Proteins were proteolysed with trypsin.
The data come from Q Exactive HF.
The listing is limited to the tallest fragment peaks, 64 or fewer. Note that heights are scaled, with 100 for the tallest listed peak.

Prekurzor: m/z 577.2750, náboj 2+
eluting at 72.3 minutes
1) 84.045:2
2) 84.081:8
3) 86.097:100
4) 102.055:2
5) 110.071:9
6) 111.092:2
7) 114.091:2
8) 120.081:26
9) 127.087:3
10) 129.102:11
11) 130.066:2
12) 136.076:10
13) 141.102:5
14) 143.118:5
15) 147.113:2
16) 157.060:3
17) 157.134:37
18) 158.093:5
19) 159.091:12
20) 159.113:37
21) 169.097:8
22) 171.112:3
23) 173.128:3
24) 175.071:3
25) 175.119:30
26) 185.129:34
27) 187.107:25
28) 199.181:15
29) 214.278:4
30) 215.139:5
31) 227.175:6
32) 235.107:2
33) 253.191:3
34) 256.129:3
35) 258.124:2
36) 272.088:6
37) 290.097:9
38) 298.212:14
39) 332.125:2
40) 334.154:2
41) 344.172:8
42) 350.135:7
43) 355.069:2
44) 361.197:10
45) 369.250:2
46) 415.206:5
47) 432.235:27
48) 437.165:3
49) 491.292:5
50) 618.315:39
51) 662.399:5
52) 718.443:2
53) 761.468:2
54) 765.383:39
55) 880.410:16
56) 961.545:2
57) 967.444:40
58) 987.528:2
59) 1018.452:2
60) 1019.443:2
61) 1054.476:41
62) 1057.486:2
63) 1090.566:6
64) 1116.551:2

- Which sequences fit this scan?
  VSSDFWAWR
Match confidence: secure, 99%

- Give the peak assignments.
    175.119 y1
  361.197 y2
  432.235 y3
  618.315 y4
  765.383 y5
  880.410 y6
  967.444 y7
  1054.476 y8
  187.107 b2
  158.093 y1-17
  344.172 y2-17
  415.206 y3-17
  169.097 b2-18
  256.129 b3-18
  159.113 a2
  157.060 internal-SS-18
  175.071 internal-SS
  258.124 internal-WA
  272.088 internal-SSD-18
  290.097 internal-SSD
  332.125 internal-SDF-18
  334.154 internal-FW
  350.135 internal-SDF
  437.165 internal-SSDF
  120.081 immonium F
  159.091 immonium W

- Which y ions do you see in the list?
  y1, y2, y3, y4, y5, y6, y7 and y8.

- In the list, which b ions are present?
  b2.

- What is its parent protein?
  Uncharacterized protein (DPMN_012308, A0A9D4N5A3), residues 42 to 50.

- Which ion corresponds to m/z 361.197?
  The signal at m/z 361.197 is annotated y2: the last 2 residues (WR), charge 1+.